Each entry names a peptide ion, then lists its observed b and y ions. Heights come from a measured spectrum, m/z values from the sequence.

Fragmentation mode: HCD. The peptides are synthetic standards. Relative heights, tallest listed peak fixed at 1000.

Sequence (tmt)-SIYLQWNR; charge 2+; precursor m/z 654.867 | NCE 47
> 175.119|700 [y1]
> 289.162|120 [y2]
> 317.202|830 [b1]
> 430.286|890 [b2]
> 475.241|110 [y3]
> 593.350|1000 [b3]
> 603.300|40 [y4]
> 706.434|270 [b4]
> 716.384|50 [y5]
> 834.492|90 [b5]
> 879.447|60 [y6]
> 992.531|30 [y7]

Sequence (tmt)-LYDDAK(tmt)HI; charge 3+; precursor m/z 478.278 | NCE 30
> 132.102|20 [y1]
> 269.161|210 [y2]
> 313.713|40 [y3(2+)]
> 343.254|30 [b1]
> 349.232|140 [y4(2+)]
> 406.745|130 [y5(2+)]
> 506.318|20 [b2]
> 545.790|20 [y7(2+)]
> 582.837|1000 [b6(2+)]
> 621.345|130 [b3]
> 626.419|20 [y3]
> 651.366|100 [b7(2+)]
> 736.371|160 [b4]
> 807.409|10 [b5]

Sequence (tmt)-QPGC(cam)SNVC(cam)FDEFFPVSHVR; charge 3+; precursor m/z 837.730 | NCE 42
> 120.081|570 [imm F]
> 175.119|230 [y1]
> 274.187|120 [y2]
> 358.229|1000 [b1]
> 411.246|80 [y3]
> 498.278|190 [y4]
> 512.303|300 [b3]
> 597.347|80 [y5]
> 672.334|230 [b4]
> 694.399|560 [y6]
> 759.366|120 [b5]
> 841.468|180 [y7]
> 873.409|460 [b6]
> 972.477|160 [b7]
> 988.536|120 [y8]
> 1117.579|90 [y9]
> 1232.606|60 [y10]
> 1379.674|40 [y11]

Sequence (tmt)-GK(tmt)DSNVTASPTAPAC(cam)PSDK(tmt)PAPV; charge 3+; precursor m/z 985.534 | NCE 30
> 215.139|270 [y2]
> 380.242|200 [b3(2+)]
> 383.229|70 [y4]
> 480.779|40 [b5(2+)]
> 520.303|90 [y8(2+)]
> 530.314|150 [b6(2+)]
> 580.837|240 [b7(2+)]
> 600.318|90 [y9(2+)]
> 616.356|540 [b8(2+)]
> 659.872|1000 [b9(2+)]
> 684.363|440 [y11(2+)]
> 708.398|50 [b10(2+)]
> 719.882|110 [y12(2+)]
> 740.487|330 [y5]
> 758.922|460 [b11(2+)]
> 794.441|970 [b12(2+)]
> 818.932|200 [y14(2+)]
> 855.514|60 [y6]
> 862.448|50 [y15(2+)]
> 878.486|110 [b14(2+)]
> 958.501|160 [b15(2+)]
> 960.551|50 [b5]
> 1039.599|580 [y8]
> 1059.620|80 [b6]
> 1108.057|60 [b18(2+)]
> 1160.668|50 [b7]
> 1199.629|160 [y9]
> 1231.705|110 [b8]
> 1270.666|60 [y10]
> 1286.686|50 [b19(2+)]
> 1318.737|260 [b9]
> 1367.719|620 [y11]
> 1438.756|50 [y12]
> 1516.837|50 [b11]
> 1587.874|150 [b12]
> 1636.857|60 [y14]

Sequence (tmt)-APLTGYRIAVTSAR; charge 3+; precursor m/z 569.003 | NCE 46
> 175.119|1000 [y1]
> 246.156|80 [y2]
> 301.207|1000 [b1]
> 333.188|90 [y3]
> 398.260|120 [b2]
> 434.236|180 [y4]
> 437.267|30 [y8(2+)]
> 494.793|130 [b7(2+)]
> 511.344|230 [b3]
> 518.799|10 [y9(2+)]
> 533.304|150 [y5]
> 547.309|30 [y10(2+)]
> 551.335|30 [b8(2+)]
> 586.853|100 [b9(2+)]
> 597.833|30 [y11(2+)]
> 604.341|320 [y6]
> 612.392|130 [b4]
> 636.387|50 [b10(2+)]
> 654.375|20 [y12(2+)]
> 669.413|190 [b5]
> 686.911|20 [b11(2+)]
> 702.902|100 [y13(2+)]
> 717.425|210 [y7]
> 730.427|30 [b12(2+)]
> 765.946|20 [b13(2+)]
> 832.477|40 [b6]

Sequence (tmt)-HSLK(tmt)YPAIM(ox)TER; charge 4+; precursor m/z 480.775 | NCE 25
> 175.119|60 [y1]
> 227.634|30 [b2(2+)]
> 276.626|50 [y4(2+)]
> 284.176|50 [b3(2+)]
> 304.162|40 [y2]
> 308.873|480 [b4(3+)]
> 333.168|160 [y5(2+)]
> 363.227|740 [b5(3+)]
> 367.229|50 [b1]
> 395.578|400 [b6(3+)]
> 405.209|270 [y3]
> 417.213|340 [y7(2+)]
> 419.257|810 [b7(3+)]
> 454.261|80 [b2]
> 456.952|160 [b8(3+)]
> 462.805|600 [b4(2+)]
> 498.745|30 [y8(2+)]
> 505.963|90 [b9(3+)]
> 544.337|940 [b5(2+)]
> 552.245|620 [y4]
> 567.345|10 [b3]
> 592.863|10 [b6(2+)]
> 628.382|1000 [b7(2+)]
> 665.329|380 [y5]
> 677.374|60 [y9(2+)]
> 684.924|190 [b8(2+)]
> 736.366|200 [y6]
> 758.442|10 [b9(2+)]
> 833.419|370 [y7]
> 996.482|10 [y8]

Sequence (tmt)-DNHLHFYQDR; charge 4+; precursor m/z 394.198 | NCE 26
> 175.119|320 [y1]
> 282.819|70 [b5(3+)]
> 290.146|290 [y2]
> 291.138|60 [y4(2+)]
> 298.653|130 [b3(2+)]
> 331.842|30 [b6(3+)]
> 345.197|370 [b1]
> 355.195|230 [b4(2+)]
> 364.672|90 [y5(2+)]
> 372.518|80 [y8(3+)]
> 410.532|90 [y9(3+)]
> 418.204|940 [y3]
> 423.725|1000 [b5(2+)]
> 433.201|40 [y6(2+)]
> 459.240|210 [b2]
> 467.225|20 [b9(3+)]
> 489.743|90 [y7(2+)]
> 497.259|360 [b6(2+)]
> 558.273|10 [y8(2+)]
> 578.790|60 [b7(2+)]
> 581.268|550 [y4]
> 596.299|250 [b3]
> 709.383|530 [b4]
> 728.336|170 [y5]
> 846.442|20 [b5]
> 865.395|10 [y6]

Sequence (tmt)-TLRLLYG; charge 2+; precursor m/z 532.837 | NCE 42
> 239.103|1000 [y2]
> 331.218|629 [b1]
> 357.247|286 [b4(2+)]
> 413.789|286 [b5(2+)]
> 444.302|629 [b2]
> 495.321|114 [b6(2+)]
> 600.403|86 [b3]
> 621.372|114 [y5]
> 713.487|29 [b4]
> 734.456|200 [y6]
> 826.571|57 [b5]

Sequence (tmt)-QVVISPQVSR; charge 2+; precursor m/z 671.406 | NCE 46
> 175.119|610 [y1]
> 262.151|140 [y2]
> 358.229|1000 [b1]
> 361.219|80 [y3]
> 457.297|770 [b2]
> 556.366|740 [b3]
> 586.331|220 [y5]
> 669.450|310 [b4]
> 673.363|120 [y6]
> 756.482|190 [b5]
> 786.447|80 [y7]
> 885.515|70 [y8]
> 984.584|80 [y9]

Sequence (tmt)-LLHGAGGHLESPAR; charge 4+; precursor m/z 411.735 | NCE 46
> 172.108|30 [y3(2+)]
> 175.119|440 [y1]
> 246.156|60 [y2]
> 297.202|380 [b3(2+)]
> 325.713|370 [b4(2+)]
> 343.209|150 [y3]
> 343.254|1000 [b1]
> 361.232|100 [b5(2+)]
> 389.742|120 [b6(2+)]
> 418.253|40 [b7(2+)]
> 430.241|320 [y4]
> 456.338|880 [b2]
> 559.283|210 [y5]
> 593.397|80 [b3]
> 650.419|80 [b4]
> 672.367|130 [y6]
> 721.456|50 [b5]
> 778.477|70 [b6]
> 809.426|10 [y7]
> 835.499|60 [b7]

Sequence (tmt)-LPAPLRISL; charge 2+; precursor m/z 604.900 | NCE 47
> 132.102|68 [y1]
> 219.134|153 [y2]
> 332.218|17 [y3]
> 343.254|1000 [b1]
> 439.295|102 [b6(2+)]
> 440.307|119 [b2]
> 488.319|68 [y4]
> 511.344|898 [b3]
> 601.403|34 [y5]
> 698.456|136 [y6]
> 721.481|68 [b5]
> 769.493|68 [y7]
> 866.546|441 [y8]

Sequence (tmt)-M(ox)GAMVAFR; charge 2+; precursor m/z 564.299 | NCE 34
> 175.119|1000 [y1]
> 322.187|50 [y2]
> 376.200|150 [y7(2+)]
> 377.206|220 [b1]
> 492.293|40 [y4]
> 505.264|50 [b3]
> 623.333|70 [y5]
> 636.305|290 [b4]
> 694.370|150 [y6]
> 735.373|210 [b5]
> 751.392|720 [y7]
> 806.410|370 [b6]
> 953.479|50 [b7]

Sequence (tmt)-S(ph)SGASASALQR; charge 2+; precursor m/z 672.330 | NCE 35
> 175.119|1000 [y1]
> 303.178|80 [y2]
> 397.169|290 [b1]
> 416.262|60 [y3]
> 487.299|80 [y4]
> 541.222|90 [b3]
> 574.331|130 [y5]
> 612.259|120 [b4]
> 645.368|150 [y6]
> 732.400|230 [y7]
> 803.437|70 [y8]
> 860.458|220 [y9]
> 928.397|120 [b8]
> 947.490|460 [y10]
> 1041.482|70 [b9]
> 1169.540|70 [b10]

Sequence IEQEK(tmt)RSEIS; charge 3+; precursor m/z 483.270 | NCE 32
> 106.050|150 [y1]
> 219.134|20 [y2]
> 243.134|170 [b2]
> 474.787|110 [y6(2+)]
> 539.309|150 [y7(2+)]
> 550.817|90 [b7(2+)]
> 591.310|30 [y5]
> 603.338|970 [y8(2+)]
> 615.338|640 [b8(2+)]
> 667.859|1000 [y9(2+)]
> 671.880|90 [b9(2+)]